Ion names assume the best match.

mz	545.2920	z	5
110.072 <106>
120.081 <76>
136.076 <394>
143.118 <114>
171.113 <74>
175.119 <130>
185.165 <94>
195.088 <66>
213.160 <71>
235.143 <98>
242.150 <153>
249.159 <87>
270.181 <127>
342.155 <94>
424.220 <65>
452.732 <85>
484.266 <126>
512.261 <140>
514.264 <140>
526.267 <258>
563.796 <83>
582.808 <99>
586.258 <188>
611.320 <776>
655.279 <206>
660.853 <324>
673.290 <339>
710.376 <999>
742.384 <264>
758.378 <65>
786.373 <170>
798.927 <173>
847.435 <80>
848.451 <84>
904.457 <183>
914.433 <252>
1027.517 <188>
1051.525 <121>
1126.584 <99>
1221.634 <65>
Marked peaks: 110.072 is H immonium, 120.081 is F immonium, 136.076 is Y immonium, 143.118 is internal-GL-CO, 171.113 is internal-GL, 175.119 is y1, 185.165 is internal-LV-CO, 195.088 is internal-GH, 213.160 is internal-LV, 242.150 is internal-LAG, 270.181 is internal-GLV, 342.155 is internal-FGH, 424.220 is y7(2+), 452.732 is y8(2+), 514.264 is b10(2+), 526.267 is y9(2+), 563.796 is b11(2+), 582.808 is y10(2+), 586.258 is b5, 611.320 is y11(2+), 655.279 is b6-H2O, 660.853 is y12(2+), 673.290 is b6, 710.376 is y6, 742.384 is y13(2+), 758.378 is a7, 786.373 is b7, 798.927 is y14(2+), 847.435 is y7, 904.457 is y8, 914.433 is b9, 1027.517 is b10, 1051.525 is y9, 1126.584 is b11, 1221.634 is y11
Candidates, best first: {"ERGQDSLAGLVLYVGLFGHPGMLHR": "99%"}
Modifications: none
Theoretical neutral mass: 2721.4173 Da
Intensity explained: 93%
Bond coverage: 15 of 24
Source protein: SHC-transforming protein 4 (SHC4, Q6S5L8)
Residues: 3-27
Taxon: Homo sapiens
Order taken from the database: E1-D5, A8-G9, P20-H24

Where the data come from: The sample was obtained from Homo sapiens. Enzyme: trypsin. Fragmentation: HCD.